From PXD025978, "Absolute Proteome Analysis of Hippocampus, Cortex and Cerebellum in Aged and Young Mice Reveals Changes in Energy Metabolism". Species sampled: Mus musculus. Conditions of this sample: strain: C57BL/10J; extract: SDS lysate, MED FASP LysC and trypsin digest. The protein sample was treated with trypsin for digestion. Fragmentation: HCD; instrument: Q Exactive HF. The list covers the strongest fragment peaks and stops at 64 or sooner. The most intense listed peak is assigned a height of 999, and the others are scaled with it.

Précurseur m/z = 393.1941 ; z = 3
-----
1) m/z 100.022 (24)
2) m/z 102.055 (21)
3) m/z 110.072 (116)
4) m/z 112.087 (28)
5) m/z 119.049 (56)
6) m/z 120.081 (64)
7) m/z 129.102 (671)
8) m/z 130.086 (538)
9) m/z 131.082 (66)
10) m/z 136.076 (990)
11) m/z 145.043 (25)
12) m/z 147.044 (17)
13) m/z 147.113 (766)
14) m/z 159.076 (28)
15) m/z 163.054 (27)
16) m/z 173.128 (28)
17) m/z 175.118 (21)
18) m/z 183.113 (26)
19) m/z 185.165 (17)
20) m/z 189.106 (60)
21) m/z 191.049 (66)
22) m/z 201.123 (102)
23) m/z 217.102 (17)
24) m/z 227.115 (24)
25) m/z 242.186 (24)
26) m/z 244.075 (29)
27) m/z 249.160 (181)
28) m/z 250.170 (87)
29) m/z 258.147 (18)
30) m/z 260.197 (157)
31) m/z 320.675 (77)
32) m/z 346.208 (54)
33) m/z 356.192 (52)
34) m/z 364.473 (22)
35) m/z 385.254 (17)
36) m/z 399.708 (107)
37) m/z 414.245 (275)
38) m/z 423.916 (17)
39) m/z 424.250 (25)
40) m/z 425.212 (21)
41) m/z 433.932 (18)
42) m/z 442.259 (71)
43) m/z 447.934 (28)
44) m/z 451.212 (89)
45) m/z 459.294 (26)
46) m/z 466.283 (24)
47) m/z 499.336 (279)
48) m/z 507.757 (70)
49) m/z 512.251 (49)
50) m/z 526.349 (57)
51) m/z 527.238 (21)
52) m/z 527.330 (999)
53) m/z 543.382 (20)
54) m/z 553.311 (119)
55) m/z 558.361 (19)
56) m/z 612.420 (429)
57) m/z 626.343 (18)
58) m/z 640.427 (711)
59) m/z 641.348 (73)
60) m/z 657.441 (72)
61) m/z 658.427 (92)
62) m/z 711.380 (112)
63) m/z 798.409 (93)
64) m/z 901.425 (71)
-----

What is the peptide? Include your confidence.
YLCSASSYRK
Assignment confidence: high

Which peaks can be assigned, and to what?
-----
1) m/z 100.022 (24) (none)
2) m/z 102.055 (21) (none)
3) m/z 110.072 (116) (none)
4) m/z 112.087 (28) (Imm-R-NH3)
5) m/z 119.049 (56) (none)
6) m/z 120.081 (64) (none)
7) m/z 129.102 (671) (y1-H2O)
8) m/z 130.086 (538) (y1-NH3)
9) m/z 131.082 (66) (none)
10) m/z 136.076 (990) (Imm-Y)
11) m/z 145.043 (25) (none)
12) m/z 147.044 (17) (none)
13) m/z 147.113 (766) (y1)
14) m/z 159.076 (28) (none)
15) m/z 163.054 (27) (none)
16) m/z 173.128 (28) (none)
17) m/z 175.118 (21) (none)
18) m/z 183.113 (26) (none)
19) m/z 185.165 (17) (none)
20) m/z 189.106 (60) (none)
21) m/z 191.049 (66) (none)
22) m/z 201.123 (102) (none)
23) m/z 217.102 (17) (none)
24) m/z 227.115 (24) (none)
25) m/z 242.186 (24) (none)
26) m/z 244.075 (29) (none)
27) m/z 249.160 (181) (a2)
28) m/z 250.170 (87) (none)
29) m/z 258.147 (18) (none)
30) m/z 260.197 (157) (none)
31) m/z 320.675 (77) (y5++)
32) m/z 346.208 (54) (none)
33) m/z 356.192 (52) (y6++)
34) m/z 364.473 (22) (none)
35) m/z 385.254 (17) (none)
36) m/z 399.708 (107) (y7++)
37) m/z 414.245 (275) (none)
38) m/z 423.916 (17) (none)
39) m/z 424.250 (25) (none)
40) m/z 425.212 (21) (none)
41) m/z 433.932 (18) (none)
42) m/z 442.259 (71) (none)
43) m/z 447.934 (28) (none)
44) m/z 451.212 (89) (y8++)
45) m/z 459.294 (26) (none)
46) m/z 466.283 (24) (y3)
47) m/z 499.336 (279) (none)
48) m/z 507.757 (70) (y9++)
49) m/z 512.251 (49) (none)
50) m/z 526.349 (57) (none)
51) m/z 527.238 (21) (none)
52) m/z 527.330 (999) (none)
53) m/z 543.382 (20) (none)
54) m/z 553.311 (119) (y4)
55) m/z 558.361 (19) (none)
56) m/z 612.420 (429) (none)
57) m/z 626.343 (18) (none)
58) m/z 640.427 (711) (none)
59) m/z 641.348 (73) (none)
60) m/z 657.441 (72) (none)
61) m/z 658.427 (92) (none)
62) m/z 711.380 (112) (y6)
63) m/z 798.409 (93) (y7)
64) m/z 901.425 (71) (y8)
-----

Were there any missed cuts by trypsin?
1, on the C-terminal side of R9.

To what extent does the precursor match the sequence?
Compared with the calculated m/z (393.1939), the error amounts to +0.6 ppm.

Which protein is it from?
Alpha-internexin (Ina, P46660), residues 8 to 17.

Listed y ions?
y1, y3, y4, y5, y6, y7, y8 and y9.